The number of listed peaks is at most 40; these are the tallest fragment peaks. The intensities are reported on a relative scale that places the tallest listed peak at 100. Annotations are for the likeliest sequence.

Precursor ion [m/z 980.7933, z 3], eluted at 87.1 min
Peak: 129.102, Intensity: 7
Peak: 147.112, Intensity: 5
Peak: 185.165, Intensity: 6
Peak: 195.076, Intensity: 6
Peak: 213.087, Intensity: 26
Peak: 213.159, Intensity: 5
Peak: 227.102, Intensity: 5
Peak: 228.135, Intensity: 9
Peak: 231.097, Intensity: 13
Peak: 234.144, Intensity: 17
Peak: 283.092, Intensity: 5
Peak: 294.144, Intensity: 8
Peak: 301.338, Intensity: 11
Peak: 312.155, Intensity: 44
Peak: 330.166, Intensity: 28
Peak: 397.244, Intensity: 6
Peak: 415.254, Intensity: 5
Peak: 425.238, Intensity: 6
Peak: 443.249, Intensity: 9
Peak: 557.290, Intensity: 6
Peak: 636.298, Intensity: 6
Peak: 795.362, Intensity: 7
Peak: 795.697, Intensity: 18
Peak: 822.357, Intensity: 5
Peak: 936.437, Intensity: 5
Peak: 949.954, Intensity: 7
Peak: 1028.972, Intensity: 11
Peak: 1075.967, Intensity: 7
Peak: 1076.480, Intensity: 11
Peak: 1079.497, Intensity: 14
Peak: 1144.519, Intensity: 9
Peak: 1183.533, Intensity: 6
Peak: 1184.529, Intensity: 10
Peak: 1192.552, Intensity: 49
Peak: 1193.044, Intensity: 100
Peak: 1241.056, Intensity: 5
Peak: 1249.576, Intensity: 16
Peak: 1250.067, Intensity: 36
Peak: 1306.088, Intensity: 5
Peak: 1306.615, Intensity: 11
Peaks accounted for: 147.112 [y1+]; 234.144 [y2+]; 636.298 [y5+]; 822.357 [y7+]; 1028.972 [y17++]; 1079.497 [y18++]; 1192.552 [y20++]; 1249.576 [y21++]; 1306.088 [y22++]; 231.097 [b2+]; 330.166 [b3+]; 443.249 [b4+]; 557.290 [b5+]; 129.102 [y1-H2O+]; 1183.533 [y20-H2O++]; 1241.056 [y21-NH3++]; 213.087 [b2-H2O+]; 312.155 [b3-H2O+]; 425.238 [b4-H2O+]; 1144.519 [b20-NH3++]; 415.254 [a4+]; 185.165 [int(VI-CO)]; 213.159 [int(VI)]; 227.102 [int(PE)]; 228.135 [int(IN)]; 1193.044 [y20++ isotope]; 1250.067 [y21++ isotope]
Sequences that fit:
1. ETVINPETGEQIQSWYRSGETWDSK (good, 90%)
Theoretical neutral mass: 2939.3573 Da
Precursor error: +0.2 ppm
Neutral mass: 2939.358 Da
Stretches of unproven order: E1-T2, P6-E7, G9-S18, G19-E20, T21-D23

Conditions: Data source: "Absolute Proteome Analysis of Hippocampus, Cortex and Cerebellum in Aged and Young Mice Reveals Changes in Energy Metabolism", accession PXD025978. Taxon: Mus musculus. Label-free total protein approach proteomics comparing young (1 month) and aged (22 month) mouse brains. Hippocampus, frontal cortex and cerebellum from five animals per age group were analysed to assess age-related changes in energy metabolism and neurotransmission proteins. Experimental condition: strain: C57BL/10J; extract: SDS lysate, MED FASP LysC and trypsin digest. The digesting enzyme was trypsin. The spectra come from Q Exactive HF, and fragmentation was by HCD.